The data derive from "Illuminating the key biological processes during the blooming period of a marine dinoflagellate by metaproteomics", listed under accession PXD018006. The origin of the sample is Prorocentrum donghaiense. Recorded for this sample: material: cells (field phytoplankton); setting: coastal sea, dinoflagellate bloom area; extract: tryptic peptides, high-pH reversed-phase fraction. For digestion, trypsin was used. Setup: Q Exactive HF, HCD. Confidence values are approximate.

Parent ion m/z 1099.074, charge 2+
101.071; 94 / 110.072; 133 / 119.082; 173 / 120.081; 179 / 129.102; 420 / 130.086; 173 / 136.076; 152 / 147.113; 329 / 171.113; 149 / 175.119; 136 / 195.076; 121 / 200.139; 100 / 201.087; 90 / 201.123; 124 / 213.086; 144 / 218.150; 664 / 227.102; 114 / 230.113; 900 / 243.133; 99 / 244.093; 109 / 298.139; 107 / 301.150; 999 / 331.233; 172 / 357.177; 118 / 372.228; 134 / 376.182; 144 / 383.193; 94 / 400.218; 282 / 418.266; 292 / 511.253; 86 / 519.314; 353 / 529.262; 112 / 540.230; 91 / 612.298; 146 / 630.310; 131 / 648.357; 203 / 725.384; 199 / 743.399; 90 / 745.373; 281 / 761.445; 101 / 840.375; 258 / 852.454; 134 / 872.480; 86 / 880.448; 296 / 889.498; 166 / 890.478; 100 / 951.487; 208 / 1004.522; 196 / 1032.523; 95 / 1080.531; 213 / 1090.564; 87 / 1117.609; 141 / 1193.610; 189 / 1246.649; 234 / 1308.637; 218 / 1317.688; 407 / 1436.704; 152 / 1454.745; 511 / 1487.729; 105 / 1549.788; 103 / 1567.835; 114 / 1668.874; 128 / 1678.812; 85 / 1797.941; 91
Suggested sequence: not identified
Observed mass: 2196.133 Da